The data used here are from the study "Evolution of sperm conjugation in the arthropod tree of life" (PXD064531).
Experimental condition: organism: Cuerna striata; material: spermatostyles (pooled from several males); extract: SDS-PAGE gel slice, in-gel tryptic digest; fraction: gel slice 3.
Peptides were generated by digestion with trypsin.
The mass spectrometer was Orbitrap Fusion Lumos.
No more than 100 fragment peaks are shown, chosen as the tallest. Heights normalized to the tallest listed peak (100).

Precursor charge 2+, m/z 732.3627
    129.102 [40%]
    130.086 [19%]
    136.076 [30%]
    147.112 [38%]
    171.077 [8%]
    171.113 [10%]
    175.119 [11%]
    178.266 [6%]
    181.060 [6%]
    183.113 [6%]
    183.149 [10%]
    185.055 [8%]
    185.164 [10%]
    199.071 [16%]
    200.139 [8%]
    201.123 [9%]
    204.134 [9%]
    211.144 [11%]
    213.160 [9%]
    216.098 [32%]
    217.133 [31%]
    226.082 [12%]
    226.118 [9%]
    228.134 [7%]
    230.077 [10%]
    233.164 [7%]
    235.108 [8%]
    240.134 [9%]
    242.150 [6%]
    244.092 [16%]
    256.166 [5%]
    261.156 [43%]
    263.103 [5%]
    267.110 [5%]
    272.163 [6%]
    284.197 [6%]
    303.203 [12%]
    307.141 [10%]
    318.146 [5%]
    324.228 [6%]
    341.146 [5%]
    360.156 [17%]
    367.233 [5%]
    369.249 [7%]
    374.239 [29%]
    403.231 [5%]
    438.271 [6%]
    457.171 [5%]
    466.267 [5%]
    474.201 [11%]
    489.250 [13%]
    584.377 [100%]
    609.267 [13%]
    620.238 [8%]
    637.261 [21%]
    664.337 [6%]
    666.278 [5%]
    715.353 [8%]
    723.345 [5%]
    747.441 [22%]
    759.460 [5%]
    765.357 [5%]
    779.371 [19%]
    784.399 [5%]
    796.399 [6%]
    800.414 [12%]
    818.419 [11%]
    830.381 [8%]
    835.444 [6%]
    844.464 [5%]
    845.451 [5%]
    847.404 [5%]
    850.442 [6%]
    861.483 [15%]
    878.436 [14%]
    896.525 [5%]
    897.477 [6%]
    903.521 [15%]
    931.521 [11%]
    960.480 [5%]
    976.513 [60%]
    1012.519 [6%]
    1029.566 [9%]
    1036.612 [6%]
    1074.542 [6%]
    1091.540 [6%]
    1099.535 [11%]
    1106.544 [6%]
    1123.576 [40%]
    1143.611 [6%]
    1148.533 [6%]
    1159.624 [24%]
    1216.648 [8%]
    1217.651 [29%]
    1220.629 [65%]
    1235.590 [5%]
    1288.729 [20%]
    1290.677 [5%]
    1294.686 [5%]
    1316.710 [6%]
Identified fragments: 147.112 y1 +K, 204.134 y2 +G, 261.156 y3 +G, 374.239 y4 +L, 584.377 y6 +PL, 747.441 y7 +Y, 861.483 y8 +N, 976.513 y9 +D, 1123.576 y10 +F, 1220.629 y11 +P, 244.092 b2 +NE, 341.146 b3 +P, 129.102 y1-H2O, 130.086 y1-NH3, 844.464 y8-NH3, 1106.544 y10-NH3, 226.082 b2-H2O, 216.098 a2, 171.113 LG internal, 183.149 PL-CO internal, 211.144 PL internal, 228.134 LGG internal, 230.077 DN internal, 235.108 FD-CO internal, 263.103 FD internal, 284.197 LLG internal, 324.228 PLL internal, 360.156 PFD internal, 438.271 PLLGG internal, 474.201 PFDN internal, 637.261 PFDNY internal, 136.076 imm. Y
Best candidate: NEPFDNYPLLGGK
Confidence: secure, 99%
PTMs: none
Formula: C67H98N16O21
Mass error: +1.1 ppm
Matched intensity: 54%
Bonds covered: 10 of 12
Protein: Phosphatidylinositol transfer protein N-terminal domain-containing protein (g.40960, A0A1B6FGX0)
Residues: 44-56